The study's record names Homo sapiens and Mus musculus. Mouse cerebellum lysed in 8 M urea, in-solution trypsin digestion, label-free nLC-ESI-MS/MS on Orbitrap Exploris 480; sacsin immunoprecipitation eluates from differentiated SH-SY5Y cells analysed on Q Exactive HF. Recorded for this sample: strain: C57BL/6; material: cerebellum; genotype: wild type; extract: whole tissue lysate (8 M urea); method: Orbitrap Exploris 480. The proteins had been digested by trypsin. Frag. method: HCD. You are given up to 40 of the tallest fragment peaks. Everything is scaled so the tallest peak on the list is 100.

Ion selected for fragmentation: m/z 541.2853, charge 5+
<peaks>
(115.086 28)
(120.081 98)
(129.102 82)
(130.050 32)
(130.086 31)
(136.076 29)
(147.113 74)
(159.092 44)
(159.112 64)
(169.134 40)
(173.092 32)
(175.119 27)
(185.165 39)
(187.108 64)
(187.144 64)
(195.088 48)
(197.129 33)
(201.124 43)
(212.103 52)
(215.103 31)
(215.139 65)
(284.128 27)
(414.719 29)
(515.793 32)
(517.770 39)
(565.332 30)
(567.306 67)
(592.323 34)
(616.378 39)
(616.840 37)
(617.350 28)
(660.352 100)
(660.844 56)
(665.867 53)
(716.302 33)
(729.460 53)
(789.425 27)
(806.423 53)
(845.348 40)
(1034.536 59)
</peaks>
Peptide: ATLNPVWNETFVFNLKPGDVERR (high, 90%)
PTMs: none
Elemental formula: C123H188N34O35
Calculated mass: 2701.3976 Da
Bond coverage: 6 of 22
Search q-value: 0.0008
Labelled peaks:
<peaks>
(115.086 28) ?
(120.081 98) imm. F
(129.102 82) ?
(130.050 32) ?
(130.086 31) ?
(136.076 29) ?
(147.113 74) ?
(159.092 44) imm. W
(159.112 64) ?
(169.134 40) ?
(173.092 32) b2
(175.119 27) y1
(185.165 39) ?
(187.108 64) ?
(187.144 64) ?
(195.088 48) ?
(197.129 33) ?
(201.124 43) ?
(212.103 52) ?
(215.103 31) ?
(215.139 65) ?
(284.128 27) ?
(414.719 29) y7^2+
(515.793 32) ?
(517.770 39) ?
(565.332 30) ?
(567.306 67) ?
(592.323 34) y10^2+
(616.378 39) ?
(616.840 37) ?
(617.350 28) ?
(660.352 100) ?
(660.844 56) ?
(665.867 53) y11^2+
(716.302 33) ?
(729.460 53) ?
(789.425 27) ?
(806.423 53) y20^3+
(845.348 40) ?
(1034.536 59) ?
</peaks>